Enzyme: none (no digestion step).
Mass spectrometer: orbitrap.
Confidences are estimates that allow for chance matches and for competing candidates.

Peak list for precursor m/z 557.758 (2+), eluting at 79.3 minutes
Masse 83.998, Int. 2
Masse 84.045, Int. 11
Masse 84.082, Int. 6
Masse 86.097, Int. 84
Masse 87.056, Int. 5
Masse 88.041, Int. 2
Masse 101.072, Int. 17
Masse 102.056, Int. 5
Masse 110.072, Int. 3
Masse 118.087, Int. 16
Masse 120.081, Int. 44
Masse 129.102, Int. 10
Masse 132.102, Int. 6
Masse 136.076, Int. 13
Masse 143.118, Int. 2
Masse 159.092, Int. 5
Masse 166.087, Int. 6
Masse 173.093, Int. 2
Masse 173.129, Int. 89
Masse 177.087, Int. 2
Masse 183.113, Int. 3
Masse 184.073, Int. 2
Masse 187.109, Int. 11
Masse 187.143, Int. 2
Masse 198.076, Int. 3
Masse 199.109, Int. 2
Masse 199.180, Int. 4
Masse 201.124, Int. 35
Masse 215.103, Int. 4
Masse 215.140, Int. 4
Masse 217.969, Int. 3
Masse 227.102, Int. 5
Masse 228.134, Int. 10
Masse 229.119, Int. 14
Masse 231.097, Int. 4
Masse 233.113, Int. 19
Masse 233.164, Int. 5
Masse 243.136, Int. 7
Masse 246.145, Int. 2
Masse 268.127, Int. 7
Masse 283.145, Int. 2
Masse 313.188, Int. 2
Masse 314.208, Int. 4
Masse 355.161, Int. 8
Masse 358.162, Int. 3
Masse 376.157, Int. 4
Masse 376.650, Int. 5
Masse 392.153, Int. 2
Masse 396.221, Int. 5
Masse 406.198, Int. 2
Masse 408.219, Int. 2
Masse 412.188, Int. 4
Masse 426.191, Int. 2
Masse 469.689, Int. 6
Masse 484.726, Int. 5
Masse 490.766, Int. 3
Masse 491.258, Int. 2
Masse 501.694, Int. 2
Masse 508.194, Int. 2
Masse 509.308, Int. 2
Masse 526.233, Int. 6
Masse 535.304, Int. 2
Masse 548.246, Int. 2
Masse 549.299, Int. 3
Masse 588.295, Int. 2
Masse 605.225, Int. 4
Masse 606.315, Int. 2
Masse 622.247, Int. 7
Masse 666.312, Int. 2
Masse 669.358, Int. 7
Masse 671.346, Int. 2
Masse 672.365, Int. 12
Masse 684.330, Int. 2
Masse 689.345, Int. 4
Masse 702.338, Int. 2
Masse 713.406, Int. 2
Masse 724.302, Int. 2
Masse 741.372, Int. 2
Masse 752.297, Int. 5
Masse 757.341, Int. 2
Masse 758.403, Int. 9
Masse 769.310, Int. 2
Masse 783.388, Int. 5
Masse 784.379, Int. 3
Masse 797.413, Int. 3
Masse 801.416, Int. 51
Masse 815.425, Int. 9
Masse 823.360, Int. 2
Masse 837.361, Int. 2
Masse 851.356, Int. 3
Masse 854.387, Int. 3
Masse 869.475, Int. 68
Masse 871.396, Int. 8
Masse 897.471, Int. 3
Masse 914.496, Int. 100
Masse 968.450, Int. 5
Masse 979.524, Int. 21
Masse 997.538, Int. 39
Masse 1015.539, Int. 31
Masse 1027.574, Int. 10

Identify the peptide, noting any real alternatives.
- TEYNNFIDV (99%)

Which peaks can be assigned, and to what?
84.045 [E-H2O immonium]; 86.097 [L/I immonium]; 87.056 [N immonium]; 88.041 [D immonium]; 102.056 [E immonium]; 118.087 [y(1)]; 120.081 [F immonium]; 136.076 [Y immonium]; 215.103 [y(2)-H2O]; 231.097 [b(2)]; 233.113 [y(2)]; 376.157 [b(3)-H2O]; 392.153 [internal YNN]; 508.194 [b(4)]; 605.225 [b(5)-NH3]; 622.247 [b(5)]; 752.297 [b(6)-NH3]; 769.310 [b(6)]

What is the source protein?
Tyrosine-protein kinase Fer (FER, P16591), residues 258 to 266.

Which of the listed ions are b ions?
b2, b4, b5 and b6.